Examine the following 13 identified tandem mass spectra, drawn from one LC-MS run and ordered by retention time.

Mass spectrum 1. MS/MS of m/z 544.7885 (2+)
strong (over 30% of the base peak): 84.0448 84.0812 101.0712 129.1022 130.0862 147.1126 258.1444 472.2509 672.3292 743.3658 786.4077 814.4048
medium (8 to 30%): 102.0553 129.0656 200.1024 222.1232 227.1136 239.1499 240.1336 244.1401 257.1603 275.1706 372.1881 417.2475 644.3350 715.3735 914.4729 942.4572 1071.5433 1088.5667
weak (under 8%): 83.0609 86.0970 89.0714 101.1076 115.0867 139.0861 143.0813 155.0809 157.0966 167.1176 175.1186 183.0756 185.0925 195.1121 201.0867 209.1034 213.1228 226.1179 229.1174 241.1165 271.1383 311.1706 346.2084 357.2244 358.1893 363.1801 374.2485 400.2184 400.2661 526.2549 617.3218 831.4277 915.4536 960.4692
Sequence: SRLDAEAAQK (secure)
Mods: none
Organism: Priestia megaterium
Matched peaks:
129.1022: y1-18
84.0812: immonium K-17
472.2509: b4
130.0862: y1-17
258.1444: y2-17
743.3658: b7
672.3292: b6
147.1126: y1
84.0448: immonium E-18
814.4048: b8
101.0712: immonium Q
786.4077: a8
1088.5667: parent
227.1136: b2-17
257.1603: y2-18
942.4572: b9
715.3735: a7
644.3350: a6
275.1706: y2
372.1881: b7(2+)
200.1024: internal AQ
914.4729: a9
102.0553: immonium E
417.2475: y4
244.1401: b2
346.2084: y3
86.0970: immonium L/I
201.0867: internal AE
143.0813: internal AA
183.0756: internal AE-18
617.3218: y6
363.1801: b7-18(2+)
115.0867: internal AA-28
229.1174: internal LD
357.2244: b3
271.1383: internal AAQ
400.2184: y4-17
101.1076: immonium K
526.2549: b5-17

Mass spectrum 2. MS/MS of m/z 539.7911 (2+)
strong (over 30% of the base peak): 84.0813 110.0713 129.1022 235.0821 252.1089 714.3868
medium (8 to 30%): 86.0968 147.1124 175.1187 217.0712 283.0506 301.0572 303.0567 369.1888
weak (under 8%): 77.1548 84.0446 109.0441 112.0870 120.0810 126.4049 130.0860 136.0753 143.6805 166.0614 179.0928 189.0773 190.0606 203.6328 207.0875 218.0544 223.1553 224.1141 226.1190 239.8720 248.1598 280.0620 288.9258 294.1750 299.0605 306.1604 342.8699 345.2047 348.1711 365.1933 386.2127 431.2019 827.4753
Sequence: NHIGGLTPNR (probable)
Mods: none
Organism: Priestia megaterium
Matched peaks:
235.0821: b2-17
252.1089: b2
110.0713: immonium H
714.3868: y7
86.0968: immonium L/I
175.1187: y1
369.1888: y3-17
112.0870: immonium R-17
365.1933: b3
827.4753: y8
386.2127: y3
348.1711: b3-17
224.1141: a2

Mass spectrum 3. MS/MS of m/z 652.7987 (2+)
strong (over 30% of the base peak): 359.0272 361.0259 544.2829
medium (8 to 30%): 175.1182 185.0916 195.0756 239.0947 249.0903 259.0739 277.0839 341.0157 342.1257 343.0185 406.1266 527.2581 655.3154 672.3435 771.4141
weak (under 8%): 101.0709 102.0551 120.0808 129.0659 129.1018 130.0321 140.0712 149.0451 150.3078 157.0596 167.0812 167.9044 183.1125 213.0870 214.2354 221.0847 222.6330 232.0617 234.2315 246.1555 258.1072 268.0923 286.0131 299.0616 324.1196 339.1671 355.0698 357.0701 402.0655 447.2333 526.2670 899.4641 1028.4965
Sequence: M(ox)EEQVQPSNAR (secure)
Mods: oxidation on M1
Organism: Priestia megaterium
Matched peaks:
544.2829: y5
771.4141: y7
259.0739: b2-18
277.0839: b2
672.3435: y6
406.1266: b3
655.3154: y6-17
185.0916: internal PS
175.1182: y1
527.2581: y5-17
249.0903: a2
342.1257: b3-64
899.4641: y8
167.0812: internal PS-18
213.0870: b2-64
101.0709: immonium Q
102.0551: immonium E
447.2333: y4
1028.4965: y9
526.2670: y5-18
258.1072: internal EQ
246.1555: y2

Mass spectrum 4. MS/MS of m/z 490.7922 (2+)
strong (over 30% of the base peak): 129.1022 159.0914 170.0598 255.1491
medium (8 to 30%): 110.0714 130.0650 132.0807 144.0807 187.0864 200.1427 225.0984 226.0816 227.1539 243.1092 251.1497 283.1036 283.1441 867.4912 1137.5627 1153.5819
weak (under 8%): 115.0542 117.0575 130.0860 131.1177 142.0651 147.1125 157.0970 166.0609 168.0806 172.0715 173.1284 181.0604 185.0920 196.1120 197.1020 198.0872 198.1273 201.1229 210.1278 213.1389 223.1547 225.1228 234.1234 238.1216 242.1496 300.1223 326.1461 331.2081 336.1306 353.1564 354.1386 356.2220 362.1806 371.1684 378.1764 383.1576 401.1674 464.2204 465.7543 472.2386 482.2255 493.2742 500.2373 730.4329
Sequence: IHELLVEK (probable)
Mods: none
Matched peaks:
129.1022: y1-18
867.4912: y7
110.0714: immonium H
251.1497: b2
147.1125: y1
130.0860: y1-17
730.4329: y6
223.1547: a2
493.2742: b4
362.1806: b3-18

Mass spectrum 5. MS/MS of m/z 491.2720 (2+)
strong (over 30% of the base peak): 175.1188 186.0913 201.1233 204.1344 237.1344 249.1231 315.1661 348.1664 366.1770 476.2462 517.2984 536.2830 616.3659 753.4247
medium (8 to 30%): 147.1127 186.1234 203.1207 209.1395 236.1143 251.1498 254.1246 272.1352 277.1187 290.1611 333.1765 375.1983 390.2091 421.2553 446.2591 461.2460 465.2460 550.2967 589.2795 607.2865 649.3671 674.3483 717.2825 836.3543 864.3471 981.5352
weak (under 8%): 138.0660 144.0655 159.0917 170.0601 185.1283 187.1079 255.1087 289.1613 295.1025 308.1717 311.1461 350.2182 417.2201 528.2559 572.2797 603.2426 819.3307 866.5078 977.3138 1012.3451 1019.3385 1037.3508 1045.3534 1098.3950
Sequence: DLHVAIEGK (secure)
Mods: none
Organism: Priestia megaterium
Matched peaks:
753.4247: y7
204.1344: y2
366.1770: b3
517.2984: y5
616.3659: y6
315.1661: y3-18
201.1233: a2
348.1664: b3-18
237.1344: internal HV
536.2830: b5
209.1395: internal HV-28
333.1765: y3
465.2460: b4
186.1234: y2-18
251.1498: internal LH
147.1127: y1
446.2591: y4
981.5352: parent
421.2553: internal LHVA
649.3671: b6
308.1717: internal HVA
187.1079: y2-17
866.5078: y8
185.1283: internal AI
350.2182: internal LHV
Likely interfering peptide: DTDRDNFMTAER, 3+, precursor 490.88. Ions: y1 175.1188, y3 375.1983, y4 476.2462, y5 607.2865, b6 717.2825, b7 864.3471

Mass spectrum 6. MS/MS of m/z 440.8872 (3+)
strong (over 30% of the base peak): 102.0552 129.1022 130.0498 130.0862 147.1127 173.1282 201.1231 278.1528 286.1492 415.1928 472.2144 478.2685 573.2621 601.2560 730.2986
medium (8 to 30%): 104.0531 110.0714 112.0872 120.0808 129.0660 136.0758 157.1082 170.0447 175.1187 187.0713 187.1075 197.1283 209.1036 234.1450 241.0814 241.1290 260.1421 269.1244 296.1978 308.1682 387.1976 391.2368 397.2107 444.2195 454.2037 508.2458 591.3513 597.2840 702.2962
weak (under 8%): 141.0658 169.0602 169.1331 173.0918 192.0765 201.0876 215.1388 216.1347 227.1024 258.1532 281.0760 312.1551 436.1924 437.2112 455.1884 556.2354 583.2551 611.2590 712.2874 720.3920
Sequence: REEGEEISLMK (secure)
Mods: none
Organism: Priestia megaterium
Matched peaks:
102.0552: immonium E
129.1022: y1-18
478.2685: y4
147.1127: y1
278.1528: y2
472.2144: b4
601.2560: b5
130.0862: y1-17
415.1928: b3
286.1492: b2
730.2986: b6
173.1282: internal IS-28
201.1231: internal IS
573.2621: a5
591.3513: y5
387.1976: a3
104.0531: immonium M
391.2368: y3
187.0713: internal EG
260.1421: y2-18
454.2037: b4-18
112.0872: immonium R-17
269.1244: b2-17
444.2195: a4
258.1532: a2
720.3920: y6
169.0602: internal EG-18
455.1884: b4-17
712.2874: b6-18

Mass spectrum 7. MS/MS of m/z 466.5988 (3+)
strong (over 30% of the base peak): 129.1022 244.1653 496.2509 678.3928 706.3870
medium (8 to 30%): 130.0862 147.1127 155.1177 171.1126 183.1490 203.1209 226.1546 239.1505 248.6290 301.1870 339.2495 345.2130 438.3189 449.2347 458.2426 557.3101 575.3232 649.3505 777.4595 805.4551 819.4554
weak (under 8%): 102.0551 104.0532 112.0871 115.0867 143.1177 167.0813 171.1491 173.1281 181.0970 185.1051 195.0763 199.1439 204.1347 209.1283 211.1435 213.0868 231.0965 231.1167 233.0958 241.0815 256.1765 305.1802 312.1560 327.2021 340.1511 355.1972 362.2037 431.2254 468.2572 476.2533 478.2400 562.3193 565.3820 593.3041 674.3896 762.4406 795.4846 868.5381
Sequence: EEVRPLVVMTPK (secure)
Mods: none
Organism: Priestia megaterium
Matched peaks:
496.2509: b4-18
244.1653: y2
706.3870: b6-18
129.1022: y1-18
458.2426: y4-18
147.1127: y1
226.1546: y2-18
345.2130: y3
575.3232: y5
183.1490: internal PL-28
805.4551: b7-18
130.0862: y1-17
248.6290: b4-18(2+)
557.3101: y5-18
203.1209: internal VM-28
476.2533: y4
241.0815: b2-18
674.3896: y6
104.0532: immonium M
112.0871: immonium R-17
171.1491: internal VV-28
211.1435: internal PL
593.3041: b5-18
256.1765: internal VR
199.1439: internal VV
340.1511: b3-18
231.1167: internal VM
102.0551: a1
327.2021: y3-18
231.0965: a2
233.0958: internal MT
Likely interfering peptide: LGLSLSGTGK, 2+, precursor 466.77. Ions: b2 171.1126, y2 204.1347, y3 305.1802, y4 362.2037, y5 449.2347, y6 562.3193, y7 649.3505, y9 819.4554

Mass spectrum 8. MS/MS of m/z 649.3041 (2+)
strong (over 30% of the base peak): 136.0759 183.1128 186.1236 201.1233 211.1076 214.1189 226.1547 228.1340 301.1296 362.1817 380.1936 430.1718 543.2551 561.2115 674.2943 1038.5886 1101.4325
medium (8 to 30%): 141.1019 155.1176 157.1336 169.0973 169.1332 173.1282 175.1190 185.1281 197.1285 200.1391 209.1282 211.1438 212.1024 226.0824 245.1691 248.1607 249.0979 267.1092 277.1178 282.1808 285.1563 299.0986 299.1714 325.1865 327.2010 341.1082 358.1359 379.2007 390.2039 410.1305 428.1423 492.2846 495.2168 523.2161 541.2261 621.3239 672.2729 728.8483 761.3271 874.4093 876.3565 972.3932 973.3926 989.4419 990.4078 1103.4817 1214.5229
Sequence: EVEGDFEIMTK (probable)
Mods: none
Organism: Priestia megaterium
Matched peaks:
201.1233: a2
211.1076: b2-18
379.2007: y3
248.1607: y2
492.2846: y4
621.3239: y5

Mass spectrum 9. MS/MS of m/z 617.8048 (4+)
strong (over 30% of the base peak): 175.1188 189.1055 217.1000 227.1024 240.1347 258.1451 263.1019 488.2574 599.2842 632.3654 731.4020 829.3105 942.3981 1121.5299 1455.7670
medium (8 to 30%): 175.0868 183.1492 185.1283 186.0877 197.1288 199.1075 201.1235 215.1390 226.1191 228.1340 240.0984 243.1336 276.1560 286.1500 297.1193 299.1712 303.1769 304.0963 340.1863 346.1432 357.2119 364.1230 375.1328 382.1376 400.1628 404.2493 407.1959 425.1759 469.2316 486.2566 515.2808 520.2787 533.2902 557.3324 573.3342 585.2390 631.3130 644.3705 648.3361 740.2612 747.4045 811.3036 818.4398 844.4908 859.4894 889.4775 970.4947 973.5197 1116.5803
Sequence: AIEDHFDNAPELEQNLVEKEK (probable)
Mods: none
Organism: Priestia megaterium
Matched peaks:
258.1451: y2-18
632.3654: y5
1455.7670: y12
942.3981: b8
404.2493: y3
185.1283: b2
276.1560: y2
515.2808: y4-18
859.4894: y7
533.2902: y4
1116.5803: y9
Likely interfering peptide: ICEAAVQLMEK, 2+, precursor 617.81. Ions: b2 217.1000, b3 346.1432, y3 407.1959, y4 520.2787, y5 648.3361, y6 747.4045, y7 818.4398, y8 889.4775, y10 1121.5299

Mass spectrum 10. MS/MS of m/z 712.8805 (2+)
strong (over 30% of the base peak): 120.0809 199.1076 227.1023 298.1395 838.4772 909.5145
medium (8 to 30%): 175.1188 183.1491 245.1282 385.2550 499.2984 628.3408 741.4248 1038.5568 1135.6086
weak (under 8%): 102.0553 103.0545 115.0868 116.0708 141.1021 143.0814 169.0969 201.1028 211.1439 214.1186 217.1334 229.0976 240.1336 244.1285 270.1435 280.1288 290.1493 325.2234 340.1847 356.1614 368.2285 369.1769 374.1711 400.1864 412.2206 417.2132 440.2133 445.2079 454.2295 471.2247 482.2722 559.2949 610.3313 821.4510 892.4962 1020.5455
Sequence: AAFPEAPIENPLR (secure)
Mods: none
Organism: Priestia megaterium
Matched peaks:
838.4772: y7
120.0809: immonium F
227.1023: internal PE
909.5145: y8
298.1395: internal PEA
199.1076: internal PE-28
499.2984: y4
1135.6086: y10
245.1282: internal FP
628.3408: y5
1038.5568: y9
385.2550: y3
175.1188: y1
183.1491: internal PI-28
741.4248: y6
217.1334: internal FP-28
482.2722: y4-17
368.2285: y3-17
211.1439: internal PI
143.0814: b2
115.0868: a2
169.0969: internal AP
374.1711: internal FPE
1020.5455: y9-18
340.1847: internal PIE
821.4510: y7-17
454.2295: internal PIEN
141.1021: internal AP-28
356.1614: internal FPE-18
280.1288: internal PEA-18
290.1493: b3
892.4962: y8-17
102.0553: immonium E
445.2079: internal AFPE
610.3313: y5-18

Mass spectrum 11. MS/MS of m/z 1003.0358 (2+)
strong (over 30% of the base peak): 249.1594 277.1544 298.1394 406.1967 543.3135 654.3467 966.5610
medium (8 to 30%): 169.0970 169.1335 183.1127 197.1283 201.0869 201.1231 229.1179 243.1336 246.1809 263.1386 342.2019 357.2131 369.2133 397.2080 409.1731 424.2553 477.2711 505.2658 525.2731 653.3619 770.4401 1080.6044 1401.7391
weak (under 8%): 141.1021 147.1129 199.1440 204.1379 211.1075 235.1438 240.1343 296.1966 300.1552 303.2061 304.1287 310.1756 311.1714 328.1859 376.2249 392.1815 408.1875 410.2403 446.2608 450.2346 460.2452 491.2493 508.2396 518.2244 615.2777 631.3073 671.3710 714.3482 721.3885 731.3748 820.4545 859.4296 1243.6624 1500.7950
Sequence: YIEVVGTYNPVVQPAEVK (secure)
Mods: none
Organism: Priestia megaterium
Matched peaks:
543.3135: y5
249.1594: a2
277.1544: b2
406.1967: b3
654.3467: y6-17
966.5610: y9
298.1394: internal PAE
397.2080: internal PAEV
246.1809: y2
505.2658: b4
770.4401: y7
243.1336: internal IE
653.3619: y6-18
229.1179: internal EV
1401.7391: y13
169.0970: internal PA
342.2019: internal IEV
1080.6044: y10
424.2553: internal PVVQ
201.0869: internal AE
357.2131: y3-18
197.1283: internal PV
477.2711: a4
201.1231: internal EV-28
169.1335: internal PV-28
328.1859: internal EVV
671.3710: y6
311.1714: internal NPV
296.1966: internal PVV
446.2608: y4
300.1552: internal AEV
310.1756: internal EVV-18
1243.6624: y11
147.1129: y1
141.1021: internal PA-28
1500.7950: y14
211.1075: internal EV-18
410.2403: internal NPVV
199.1440: internal VV

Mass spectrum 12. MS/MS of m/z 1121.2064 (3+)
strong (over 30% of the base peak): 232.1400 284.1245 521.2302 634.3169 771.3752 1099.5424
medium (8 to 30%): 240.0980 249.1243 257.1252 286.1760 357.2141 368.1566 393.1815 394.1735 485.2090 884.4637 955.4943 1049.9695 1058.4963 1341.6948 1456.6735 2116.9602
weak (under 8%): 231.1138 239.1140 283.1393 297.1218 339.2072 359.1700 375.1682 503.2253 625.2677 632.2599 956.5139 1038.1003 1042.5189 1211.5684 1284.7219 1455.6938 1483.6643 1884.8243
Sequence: GSFTQQQATLAIPADFTENNQGSAIHISSDGR (probable)
Mods: none
Organism: Priestia megaterium
Matched peaks:
771.3752: y7
232.1400: y2
521.2302: b5
634.3169: y6
284.1245: internal PAD
1099.5424: y11
2116.9602: b20-18
884.4637: y8
286.1760: internal ATL
1049.9695: y20-17(2+)
393.1815: b4
357.2141: internal ATLA
1058.4963: y20(2+)
257.1252: internal QQ
249.1243: internal FT
955.4943: y9
1455.6938: y14
231.1138: internal FT-18
503.2253: b5-18
1042.5189: y10
632.2599: b6-17
375.1682: b4-18

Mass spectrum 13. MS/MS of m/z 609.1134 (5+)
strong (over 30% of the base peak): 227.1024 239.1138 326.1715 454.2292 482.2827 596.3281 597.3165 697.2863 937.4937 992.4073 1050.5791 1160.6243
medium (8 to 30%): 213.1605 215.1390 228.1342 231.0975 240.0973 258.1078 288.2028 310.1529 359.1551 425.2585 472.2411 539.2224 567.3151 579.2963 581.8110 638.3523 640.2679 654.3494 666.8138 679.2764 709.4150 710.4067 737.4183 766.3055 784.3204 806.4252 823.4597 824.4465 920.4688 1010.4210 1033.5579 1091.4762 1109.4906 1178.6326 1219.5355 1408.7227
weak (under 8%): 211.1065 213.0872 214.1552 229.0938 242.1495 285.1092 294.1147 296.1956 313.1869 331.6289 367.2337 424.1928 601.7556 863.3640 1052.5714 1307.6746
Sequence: THANDTGSPEVQIAVLTEQINNLNGHLR (secure)
Mods: none
Organism: Priestia megaterium
Matched peaks:
937.4937: y8
482.2827: y4
227.1024: internal PE
596.3281: y5
1050.5791: y9
326.1715: internal PEV
697.2863: b7
992.4073: b10-18
239.1138: b2
454.2292: internal PEVQ
638.3523: internal PEVQIA
784.3204: b8
920.4688: y8-17
1219.5355: b12-18
288.2028: y2
766.3055: b8-18
228.1342: internal VQ
709.4150: y6
567.3151: internal PEVQI
823.4597: y7
539.2224: b5
679.2764: b7-18
1091.4762: b11-18
1178.6326: y10
310.1529: b3
359.1551: internal TEQ
240.0973: internal EQ-18
806.4252: y7-17
1109.4906: b11
654.3494: y11(2+)
1408.7227: y12
231.0975: internal TE
1010.4210: b10
666.8138: b13-18(2+)
425.2585: y3
258.1078: internal EQ
579.2963: y5-17
215.1390: internal LT
472.2411: internal LTEQ
640.2679: b6
213.1605: internal VL
1033.5579: y9-17
214.1552: internal QI-28
424.1928: b4
1307.6746: y11
863.3640: b9-18
242.1495: internal QI
229.0938: internal NN
313.1869: internal QIA
213.0872: internal TE-18

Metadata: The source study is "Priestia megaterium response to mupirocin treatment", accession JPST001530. The sample originates from Priestia megaterium NBRC 15308 = ATCC 14581. Proteomic analysis of Priestia megaterium cells on a Q Exactive mass spectrometer. The proteins were cleaved with trypsin. Note that the instrument was Q Exactive.